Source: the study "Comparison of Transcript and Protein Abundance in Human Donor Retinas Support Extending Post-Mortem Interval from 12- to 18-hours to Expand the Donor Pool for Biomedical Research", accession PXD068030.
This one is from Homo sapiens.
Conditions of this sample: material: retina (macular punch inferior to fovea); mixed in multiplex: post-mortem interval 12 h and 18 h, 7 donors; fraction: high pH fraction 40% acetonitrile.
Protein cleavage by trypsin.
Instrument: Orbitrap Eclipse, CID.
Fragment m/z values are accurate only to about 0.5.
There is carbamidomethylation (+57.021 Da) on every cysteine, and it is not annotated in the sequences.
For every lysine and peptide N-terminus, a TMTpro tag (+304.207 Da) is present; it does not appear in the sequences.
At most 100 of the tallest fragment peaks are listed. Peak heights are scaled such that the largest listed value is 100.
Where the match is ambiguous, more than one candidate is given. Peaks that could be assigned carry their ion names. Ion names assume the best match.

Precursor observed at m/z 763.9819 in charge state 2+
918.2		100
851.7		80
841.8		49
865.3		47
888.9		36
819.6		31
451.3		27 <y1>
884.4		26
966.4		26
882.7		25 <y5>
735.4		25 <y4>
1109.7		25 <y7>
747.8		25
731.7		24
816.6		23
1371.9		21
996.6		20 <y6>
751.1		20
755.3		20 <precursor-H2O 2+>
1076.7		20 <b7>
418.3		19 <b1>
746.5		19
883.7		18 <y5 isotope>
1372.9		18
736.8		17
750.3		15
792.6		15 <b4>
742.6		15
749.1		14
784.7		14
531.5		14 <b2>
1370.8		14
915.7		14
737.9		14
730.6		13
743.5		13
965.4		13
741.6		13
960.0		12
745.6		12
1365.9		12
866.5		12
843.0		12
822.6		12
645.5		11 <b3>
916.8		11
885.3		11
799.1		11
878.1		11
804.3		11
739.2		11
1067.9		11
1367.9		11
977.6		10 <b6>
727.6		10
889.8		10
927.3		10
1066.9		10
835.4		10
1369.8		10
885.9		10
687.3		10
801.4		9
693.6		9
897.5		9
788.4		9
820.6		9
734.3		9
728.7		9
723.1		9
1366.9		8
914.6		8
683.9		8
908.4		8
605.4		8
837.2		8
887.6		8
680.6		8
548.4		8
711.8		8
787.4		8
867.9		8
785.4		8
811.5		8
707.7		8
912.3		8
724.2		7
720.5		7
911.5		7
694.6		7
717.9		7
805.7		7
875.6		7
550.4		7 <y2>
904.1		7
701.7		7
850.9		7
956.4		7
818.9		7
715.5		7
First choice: ILNFGQVK
Assignment confidence: 0.95
PTMs: only the fixed ones
Elemental formula: C59[13C]14H121N13[15N]4O17
Error: +1.0 ppm
Backbone bonds with an ion: 6 of 7
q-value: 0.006
Source protein: Phosphatidylserine decarboxylase proenzyme, mitochondrial (PISD, Q9UG56)
Protein positions: 194-201
Species: Homo sapiens
Observed mass: 1525.949 Da